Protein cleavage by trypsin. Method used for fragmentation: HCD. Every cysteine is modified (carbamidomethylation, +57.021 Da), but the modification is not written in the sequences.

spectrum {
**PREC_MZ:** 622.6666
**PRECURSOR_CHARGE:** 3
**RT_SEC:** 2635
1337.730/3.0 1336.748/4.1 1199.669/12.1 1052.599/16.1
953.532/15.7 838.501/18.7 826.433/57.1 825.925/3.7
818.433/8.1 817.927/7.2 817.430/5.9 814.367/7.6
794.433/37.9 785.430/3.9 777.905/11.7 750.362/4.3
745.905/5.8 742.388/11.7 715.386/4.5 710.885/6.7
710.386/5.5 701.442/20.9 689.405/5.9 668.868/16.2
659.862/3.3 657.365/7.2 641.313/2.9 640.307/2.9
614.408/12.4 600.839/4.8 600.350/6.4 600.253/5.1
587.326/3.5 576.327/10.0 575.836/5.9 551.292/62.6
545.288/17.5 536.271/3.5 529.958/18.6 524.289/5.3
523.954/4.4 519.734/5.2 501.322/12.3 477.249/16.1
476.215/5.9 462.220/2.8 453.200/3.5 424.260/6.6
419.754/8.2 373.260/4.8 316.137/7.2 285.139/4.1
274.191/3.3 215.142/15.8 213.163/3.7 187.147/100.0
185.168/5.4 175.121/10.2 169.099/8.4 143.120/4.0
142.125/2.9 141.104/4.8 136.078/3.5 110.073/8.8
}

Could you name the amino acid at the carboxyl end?
R, that is, arginine.

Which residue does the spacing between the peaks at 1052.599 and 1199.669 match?
The observed gap, 147.070, agrees with the residue mass of phenylalanine (F), 147.068.

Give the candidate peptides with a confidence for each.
{"TLPAM[Oxidation]HFVDHSLQVVR": "99%"}

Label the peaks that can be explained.
* 110.073 = Imm-H
* 141.104 = int PA-CO
* 169.099 = int PA
* 175.121 = y1
* 187.147 = a2
* 215.142 = b2
* 274.191 = y2
* 285.139 = int HF
* 316.137 = int PAM[Oxidation]
* 373.260 = y3
* 419.754 = y7^2
* 453.200 = int PAM[Oxidation]H
* 501.322 = y4
* 551.292 = y14^3
* 614.408 = y5
* 659.862 = y11-H2O^2
* 668.868 = y11^2
* 701.442 = y6
* 710.386 = y12-CH4SO^2
* 710.885 = y12-CH4SO^2 M+1
* 742.388 = y12^2
* 745.905 = y13-CH4SO^2
* 777.905 = y13^2
* 794.433 = y14-CH4SO^2
* 817.430 = y14-H2O^2
* 817.927 = y14-NH3^2
* 818.433 = y14-NH3^2 M+1
* 826.433 = y14^2
* 838.501 = y7
* 953.532 = y8
* 1052.599 = y9
* 1199.669 = y10